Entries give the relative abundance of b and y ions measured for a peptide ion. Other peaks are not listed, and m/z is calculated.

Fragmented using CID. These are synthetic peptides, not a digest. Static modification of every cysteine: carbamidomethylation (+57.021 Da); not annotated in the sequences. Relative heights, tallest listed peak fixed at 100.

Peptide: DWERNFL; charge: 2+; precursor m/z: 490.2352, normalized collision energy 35
678.357/100.0 = y5
424.688/87.0 = b6++
848.369/67.0 = b6
302.114/39.0 = b2
432.722/25.0 = y6++
431.156/22.0 = b3
549.314/21.0 = y4
701.300/21.0 = b5
279.170/11.0 = y2
587.257/11.0 = b4
393.213/5.0 = y3
275.161/4.0 = y4++
351.154/2.0 = b5++

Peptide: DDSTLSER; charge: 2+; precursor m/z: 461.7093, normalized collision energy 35
391.194/100.0 = y3
504.278/66.7 = y4
692.357/59.5 = y6
404.196/42.8 = y7++
419.141/35.7 = b4
231.061/31.0 = b2
605.325/31.0 = y5
532.225/28.6 = b5
318.093/16.7 = b3
175.119/11.9 = y1
304.162/11.9 = y2
619.257/9.5 = b6
748.300/9.5 = b7
346.682/4.8 = y6++

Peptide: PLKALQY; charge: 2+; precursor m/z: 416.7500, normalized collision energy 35
622.356/100.0 = y5
651.419/77.3 = b6
326.213/62.6 = b6++
182.081/53.3 = y1
735.440/32.0 = y6
211.144/25.3 = b2
523.360/25.3 = b5
310.140/13.3 = y2
339.239/12.0 = b3
410.276/5.3 = b4
494.261/5.3 = y4
262.184/2.7 = b5++
311.682/2.7 = y5++
423.224/2.7 = y3

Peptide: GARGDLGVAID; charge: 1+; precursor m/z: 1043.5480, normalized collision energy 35
910.510/100.0 = b10
797.426/42.0 = b9
457.215/40.0 = b5
726.389/10.0 = b8
570.299/8.0 = b6
915.489/7.0 = y9
627.321/5.0 = b7
342.188/2.0 = b4
986.527/1.0 = y10

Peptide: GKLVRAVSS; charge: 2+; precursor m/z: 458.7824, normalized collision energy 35
618.357/100.0 = y6
731.441/83.0 = y7
363.187/37.0 = y4
406.261/35.0 = b8++
724.483/34.0 = b7
186.124/29.0 = b2
299.208/19.0 = b3
398.276/16.0 = b4
519.289/16.0 = y5
193.082/13.0 = y2
554.377/8.0 = b5
625.414/6.0 = b6
313.211/3.0 = b6++
430.272/3.0 = y8++
811.515/2.0 = b8
277.692/1.0 = b5++
366.224/1.0 = y7++

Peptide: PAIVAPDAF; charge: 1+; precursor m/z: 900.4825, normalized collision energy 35
452.287/100.0 = b5
449.203/90.0 = y4
735.404/77.0 = b8
520.240/68.0 = y5
664.366/23.0 = b7
381.250/19.0 = b4
619.309/17.0 = y6
282.181/12.0 = b3
549.340/6.0 = b6
732.393/6.0 = y7
352.150/1.0 = y3

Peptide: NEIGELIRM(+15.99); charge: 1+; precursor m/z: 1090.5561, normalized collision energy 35
925.510/100.0 = b8
847.471/67.0 = y7
548.323/16.0 = y4
769.409/9.6 = b7
656.325/8.5 = b6
543.241/4.3 = b5
734.387/4.3 = y6
976.513/3.2 = y8
357.177/2.1 = b3
414.198/1.1 = b4
435.238/1.1 = y3